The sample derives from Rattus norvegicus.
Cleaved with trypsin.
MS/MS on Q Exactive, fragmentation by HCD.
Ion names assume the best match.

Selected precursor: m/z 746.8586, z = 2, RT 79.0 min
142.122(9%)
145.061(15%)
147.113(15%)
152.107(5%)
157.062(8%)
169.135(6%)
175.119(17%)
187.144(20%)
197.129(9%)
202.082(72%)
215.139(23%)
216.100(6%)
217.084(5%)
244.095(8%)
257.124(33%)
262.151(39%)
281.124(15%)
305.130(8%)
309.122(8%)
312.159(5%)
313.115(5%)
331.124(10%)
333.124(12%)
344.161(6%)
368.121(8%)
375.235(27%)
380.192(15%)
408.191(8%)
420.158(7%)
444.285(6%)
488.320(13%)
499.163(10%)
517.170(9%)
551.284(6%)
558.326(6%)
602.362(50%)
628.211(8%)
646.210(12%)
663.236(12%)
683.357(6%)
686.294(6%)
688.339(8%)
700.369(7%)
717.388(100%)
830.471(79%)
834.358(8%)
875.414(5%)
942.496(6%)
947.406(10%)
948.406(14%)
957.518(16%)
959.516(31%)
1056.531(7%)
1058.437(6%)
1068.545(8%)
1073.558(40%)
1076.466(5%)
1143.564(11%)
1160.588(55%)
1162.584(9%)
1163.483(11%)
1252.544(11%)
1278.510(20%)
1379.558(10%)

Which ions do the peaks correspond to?
175.119 = y1+ +R; 262.151 = y2+ +S; 375.235 = y3+ +I; 488.320 = y4+ +I; 602.362 = y5+ +N; 717.388 = y6+ +N(deam); 830.471 = y7+ +L; 959.516 = y8+ +E; 1073.558 = y9+ +N; 1160.588 = y10+ +S; 145.061 = b2+ +SG; 202.082 = b3+ +G; 333.124 = b4+ +M; 420.158 = b5+ +S; 663.236 = b7+ +NE; 700.369 = y6-NH3+; 942.496 = y8-NH3+; 1056.531 = y9-NH3+; 1143.564 = y10-NH3+; 517.170 = b6-NH3+; 646.210 = b7-NH3+; 216.100 = NE-CO internal; 244.095 = NE internal; 313.115 = SNE-H2O internal; 331.124 = SNE internal

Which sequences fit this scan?
SGGMSNELN(deam)NIISR
Match confidence: 95%
Close rivals: -

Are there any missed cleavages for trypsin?
None were missed.